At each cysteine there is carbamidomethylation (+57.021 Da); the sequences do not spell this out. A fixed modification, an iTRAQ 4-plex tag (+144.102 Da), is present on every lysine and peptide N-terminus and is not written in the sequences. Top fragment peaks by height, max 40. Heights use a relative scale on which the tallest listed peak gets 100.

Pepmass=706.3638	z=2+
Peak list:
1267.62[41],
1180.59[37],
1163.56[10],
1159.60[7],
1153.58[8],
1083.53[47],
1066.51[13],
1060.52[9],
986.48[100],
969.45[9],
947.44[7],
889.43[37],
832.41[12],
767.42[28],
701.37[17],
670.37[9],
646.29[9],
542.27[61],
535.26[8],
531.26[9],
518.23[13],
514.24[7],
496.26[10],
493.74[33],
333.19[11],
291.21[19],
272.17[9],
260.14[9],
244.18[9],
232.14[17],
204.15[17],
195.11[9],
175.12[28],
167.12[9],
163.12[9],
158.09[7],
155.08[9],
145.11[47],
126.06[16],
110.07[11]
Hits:
* SPPPGMGLNQNR, 99%
Modifications: only the fixed ones
Molecular formula: C56[13C]3H98N19[15N]O18S
Monoisotopic mass: 1410.7160 Da
Precursor error: -2.1 ppm
Share of listed intensity explained: 69%
Neutral mass: 1410.713 Da
Annotation: 986.48 is y9, 542.27 is y10 2+, 1083.53 is y10, 145.11 is cleaved tag, 1180.59 is y11, 889.43 is y8, 493.74 is y9 2+, 175.12 is y1, 232.14 is b1, 701.37 is y6, 204.15 is a1, 1066.51 is y10-NH3, 832.41 is y7, 1163.56 is y11-NH3, 531.26 is y4, 195.11 is internal-PP, 969.45 is y9-NH3, 155.08 is internal-PG, 167.12 is internal-PP-CO, 514.24 is y4-NH3, 158.09 is y1-NH3

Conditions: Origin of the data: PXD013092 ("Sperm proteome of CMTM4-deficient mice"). In terms of species, the sample is from Mus musculus. Sample conditions: material: sperm; itraq mix: Cmtm4 knockout and wild type. Digestion of the proteins employed trypsin. The instrument was Q Exactive.